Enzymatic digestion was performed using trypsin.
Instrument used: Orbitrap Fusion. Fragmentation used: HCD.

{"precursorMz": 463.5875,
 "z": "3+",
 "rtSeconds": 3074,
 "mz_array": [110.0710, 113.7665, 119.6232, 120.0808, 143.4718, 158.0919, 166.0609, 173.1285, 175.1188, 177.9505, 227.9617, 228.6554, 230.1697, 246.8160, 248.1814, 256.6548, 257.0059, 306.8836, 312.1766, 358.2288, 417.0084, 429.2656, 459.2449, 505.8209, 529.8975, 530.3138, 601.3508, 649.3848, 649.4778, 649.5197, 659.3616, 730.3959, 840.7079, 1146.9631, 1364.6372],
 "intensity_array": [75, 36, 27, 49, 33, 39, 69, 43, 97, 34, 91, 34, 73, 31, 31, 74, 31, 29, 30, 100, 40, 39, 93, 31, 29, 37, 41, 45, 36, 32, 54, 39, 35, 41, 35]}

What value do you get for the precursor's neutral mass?
1387.741 Da, calculated as (m/z − 1.00728) × 3.

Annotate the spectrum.
110.0710 -> H immonium, 120.0808 -> F immonium, 158.0919 -> y1-NH3, 175.1188 -> y1, 230.1697 -> cleaved tag, 312.1766 -> y2, 358.2288 -> b1, 429.2656 -> b2, 459.2449 -> y3, 530.3138 -> b3, 601.3508 -> b4, 659.3616 -> y5, 730.3959 -> b5

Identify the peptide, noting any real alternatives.
1. (+229.16)-QATAESLFHR | 0.99

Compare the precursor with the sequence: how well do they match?
The calculated m/z comes out at 463.5876, for an error of -0.3 ppm.

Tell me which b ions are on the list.
b1, b2, b3, b4 and b5.

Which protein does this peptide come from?
GH04763p (CG11183, Q52KA4), residues 212 to 221; it is shared, with other genes numbering 1.